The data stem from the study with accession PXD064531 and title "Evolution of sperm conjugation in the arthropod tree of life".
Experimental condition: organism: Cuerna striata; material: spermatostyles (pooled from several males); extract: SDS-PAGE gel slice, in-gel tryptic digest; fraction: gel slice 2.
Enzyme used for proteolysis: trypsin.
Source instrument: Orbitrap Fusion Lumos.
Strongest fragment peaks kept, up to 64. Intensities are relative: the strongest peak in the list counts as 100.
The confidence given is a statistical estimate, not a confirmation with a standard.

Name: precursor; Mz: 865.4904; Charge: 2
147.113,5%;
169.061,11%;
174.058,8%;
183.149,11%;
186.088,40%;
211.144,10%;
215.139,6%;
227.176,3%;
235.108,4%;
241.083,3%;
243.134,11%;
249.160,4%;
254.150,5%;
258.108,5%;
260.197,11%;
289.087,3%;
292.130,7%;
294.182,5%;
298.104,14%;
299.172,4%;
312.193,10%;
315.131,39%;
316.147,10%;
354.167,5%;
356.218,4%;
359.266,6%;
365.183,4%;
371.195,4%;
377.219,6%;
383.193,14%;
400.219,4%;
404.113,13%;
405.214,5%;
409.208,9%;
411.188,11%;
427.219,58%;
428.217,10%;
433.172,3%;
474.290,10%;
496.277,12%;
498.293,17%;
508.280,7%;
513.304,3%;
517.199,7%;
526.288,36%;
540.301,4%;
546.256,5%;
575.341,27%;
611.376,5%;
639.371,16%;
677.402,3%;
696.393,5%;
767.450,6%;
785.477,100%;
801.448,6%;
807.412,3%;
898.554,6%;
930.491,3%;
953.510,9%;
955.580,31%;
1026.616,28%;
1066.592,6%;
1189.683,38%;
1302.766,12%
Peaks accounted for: 147.113 [y(1) +K]; 260.197 [y(2) +L]; 359.266 [y(3) +V]; 474.290 [y(4) +D]; 575.341 [y(5) +T]; 785.477 [y(7) +PI]; 898.554 [y(8) +I]; 955.580 [y(9) +G]; 1026.616 [y(10) +A]; 1189.683 [y(11) +Y]; 1302.766 [y(12) +L]; 186.088 [b(2) +GQ]; 315.131 [b(3) +E]; 428.217 [b(4) +L]; 169.061 [b(2)-NH3]; 298.104 [b(3)-NH3]; 411.188 [b(4)-NH3]; 400.219 [a(4)]; 183.149 [internal IP-CO]; 211.144 [internal IP]; 215.139 [internal IT]; 227.176 [internal LL]; 235.108 [internal YA]; 243.134 [internal EL]; 258.108 [internal QE]; 292.130 [internal YAG]; 294.182 [internal PIT-H2O]; 312.193 [internal PIT]; 356.218 [internal ELL]; 371.195 [internal QEL]; 405.214 [internal LYAG]; 427.219 [internal PITD]; 526.288 [internal PITDV]; 639.371 [internal PITDVL]
Call: GQELLYAGIPITDVLK (firm, 99%)
Calculated mass: 1728.9662 Da
Precursor mass error: +0.0 ppm
Cleavages seen: 13 of 15
Source protein: ATP citrate synthase (g.24361, A0A1B6FS52)
Position in protein: 211-226
Precursor neutral mass: 1728.966 Da